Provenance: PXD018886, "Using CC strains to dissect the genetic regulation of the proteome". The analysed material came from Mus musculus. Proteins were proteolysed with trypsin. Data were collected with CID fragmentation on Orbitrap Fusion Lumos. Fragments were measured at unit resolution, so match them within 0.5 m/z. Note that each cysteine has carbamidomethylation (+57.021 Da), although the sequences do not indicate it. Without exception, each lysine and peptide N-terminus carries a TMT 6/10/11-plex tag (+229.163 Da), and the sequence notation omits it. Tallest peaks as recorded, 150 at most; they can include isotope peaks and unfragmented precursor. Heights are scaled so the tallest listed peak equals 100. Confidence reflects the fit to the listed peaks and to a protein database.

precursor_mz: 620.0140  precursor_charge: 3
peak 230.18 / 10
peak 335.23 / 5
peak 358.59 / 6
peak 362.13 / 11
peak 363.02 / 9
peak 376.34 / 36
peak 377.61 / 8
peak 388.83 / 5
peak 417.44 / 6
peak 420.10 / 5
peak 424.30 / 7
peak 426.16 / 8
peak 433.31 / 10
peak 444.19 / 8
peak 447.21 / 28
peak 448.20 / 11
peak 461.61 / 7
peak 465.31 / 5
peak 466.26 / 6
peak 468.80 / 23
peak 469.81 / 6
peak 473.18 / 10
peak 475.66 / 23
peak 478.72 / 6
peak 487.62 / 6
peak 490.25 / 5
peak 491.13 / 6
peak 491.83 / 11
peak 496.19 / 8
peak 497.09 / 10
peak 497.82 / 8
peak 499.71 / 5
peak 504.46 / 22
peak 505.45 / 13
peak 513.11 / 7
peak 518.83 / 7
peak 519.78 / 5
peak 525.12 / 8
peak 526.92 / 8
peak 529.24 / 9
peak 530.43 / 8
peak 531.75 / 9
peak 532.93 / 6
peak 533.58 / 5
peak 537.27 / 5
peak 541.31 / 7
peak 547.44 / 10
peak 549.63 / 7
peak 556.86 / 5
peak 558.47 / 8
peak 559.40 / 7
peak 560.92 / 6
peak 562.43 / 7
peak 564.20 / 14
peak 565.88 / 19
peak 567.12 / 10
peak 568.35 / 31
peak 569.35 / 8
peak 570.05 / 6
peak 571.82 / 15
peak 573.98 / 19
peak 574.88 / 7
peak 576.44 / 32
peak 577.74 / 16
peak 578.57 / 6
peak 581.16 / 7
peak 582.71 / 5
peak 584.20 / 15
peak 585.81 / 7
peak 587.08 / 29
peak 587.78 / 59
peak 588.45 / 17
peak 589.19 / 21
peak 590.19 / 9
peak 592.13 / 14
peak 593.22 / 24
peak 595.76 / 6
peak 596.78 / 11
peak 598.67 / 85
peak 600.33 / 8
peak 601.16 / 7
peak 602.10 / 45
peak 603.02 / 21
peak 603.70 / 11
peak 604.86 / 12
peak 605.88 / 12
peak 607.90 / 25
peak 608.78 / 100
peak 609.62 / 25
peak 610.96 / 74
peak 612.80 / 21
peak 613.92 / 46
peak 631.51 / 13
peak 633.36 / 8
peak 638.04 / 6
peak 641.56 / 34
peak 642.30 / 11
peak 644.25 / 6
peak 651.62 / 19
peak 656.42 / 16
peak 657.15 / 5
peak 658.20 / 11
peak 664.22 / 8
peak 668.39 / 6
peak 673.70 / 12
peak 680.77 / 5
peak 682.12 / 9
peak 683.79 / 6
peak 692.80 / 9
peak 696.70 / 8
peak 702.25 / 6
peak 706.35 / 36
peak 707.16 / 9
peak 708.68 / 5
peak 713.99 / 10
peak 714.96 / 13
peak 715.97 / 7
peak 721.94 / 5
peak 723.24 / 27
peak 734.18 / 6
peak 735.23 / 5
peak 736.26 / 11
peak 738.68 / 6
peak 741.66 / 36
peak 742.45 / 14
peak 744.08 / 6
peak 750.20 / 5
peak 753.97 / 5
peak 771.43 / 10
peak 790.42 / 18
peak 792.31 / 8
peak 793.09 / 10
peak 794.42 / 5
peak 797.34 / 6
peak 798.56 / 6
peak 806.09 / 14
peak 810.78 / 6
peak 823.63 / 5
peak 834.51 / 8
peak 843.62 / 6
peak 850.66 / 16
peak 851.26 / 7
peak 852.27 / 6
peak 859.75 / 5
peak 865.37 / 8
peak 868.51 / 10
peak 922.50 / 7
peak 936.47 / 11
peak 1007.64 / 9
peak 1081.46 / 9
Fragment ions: y1 +K at 376.34, y2 +A at 447.21, y4 +M[Oxidation]E at 723.24, y6 +AQ at 922.50, y7^2 +A at 497.09, b3 +HII at 593.22, b5 +NS at 794.42, b6 +A at 865.37, b6^2 at 433.31, b7 +A at 936.47, b7^2 at 468.80, b8 +A at 1007.64, b8^2 at 504.46, b9^2 +Q at 568.35, b10^2 +M[Oxidation] at 641.56, b11^2 +E at 706.35, b12^2 +A at 741.66, y9^2 or y3 at 576.44, prec-18^3 at 613.92, y2 M+1 at 448.20
Match: HIINSAAAQM[Oxidation]EAK (secure, 99%)
Chemical formula: C74[13C]8H138N20[15N]2O24S
Matched intensity: 23%
Source protein: Maestro heat-like repeat-containing protein family member 1 (Mroh1, E0CZ22)
Organism: Mus musculus
Neutral mass: 1857.020 Da
Residues whose order the peaks leave open: H1-I3, N4-S5